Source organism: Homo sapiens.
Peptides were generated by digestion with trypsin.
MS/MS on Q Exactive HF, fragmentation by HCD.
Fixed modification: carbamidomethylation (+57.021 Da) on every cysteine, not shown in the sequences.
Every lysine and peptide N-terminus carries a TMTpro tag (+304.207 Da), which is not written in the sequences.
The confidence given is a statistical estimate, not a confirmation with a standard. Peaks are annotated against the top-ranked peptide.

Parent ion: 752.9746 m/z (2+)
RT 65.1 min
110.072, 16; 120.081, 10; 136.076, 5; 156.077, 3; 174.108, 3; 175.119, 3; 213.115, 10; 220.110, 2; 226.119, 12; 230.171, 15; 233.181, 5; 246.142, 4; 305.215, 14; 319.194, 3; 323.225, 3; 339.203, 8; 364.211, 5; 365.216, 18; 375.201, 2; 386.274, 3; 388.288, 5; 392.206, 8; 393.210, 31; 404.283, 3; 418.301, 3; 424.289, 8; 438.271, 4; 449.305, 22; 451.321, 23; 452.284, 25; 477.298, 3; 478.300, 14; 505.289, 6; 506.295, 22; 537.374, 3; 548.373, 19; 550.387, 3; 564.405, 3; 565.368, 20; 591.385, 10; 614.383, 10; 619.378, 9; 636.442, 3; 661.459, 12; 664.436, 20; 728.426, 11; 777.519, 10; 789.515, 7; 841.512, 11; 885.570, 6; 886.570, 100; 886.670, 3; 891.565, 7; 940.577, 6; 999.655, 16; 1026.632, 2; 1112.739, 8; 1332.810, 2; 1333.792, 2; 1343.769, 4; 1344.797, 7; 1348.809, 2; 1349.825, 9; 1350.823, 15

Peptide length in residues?
7 amino acid residues.

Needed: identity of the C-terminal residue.
That is lysine (K).

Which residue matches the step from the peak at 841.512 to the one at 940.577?
Gap: 99.065 | Match: valine (V) | Residue mass: 99.068

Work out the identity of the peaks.
mz,ion
120.081,imm F
136.076,imm Y
305.215,intact tag
424.289,a1
451.321,y1
452.284,b1
537.374,a2
565.368,b2
614.383,y2
636.442,a3
664.436,b3
728.426,y3
777.519,b4
841.512,y4
891.565,b5
940.577,y5

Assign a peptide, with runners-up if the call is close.
FLVLNYK - very strong, 99%

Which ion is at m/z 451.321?
m/z 451.321 represents y1, namely the last residue (K), charge 1+.

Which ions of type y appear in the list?
y1, y2, y3, y4 and y5.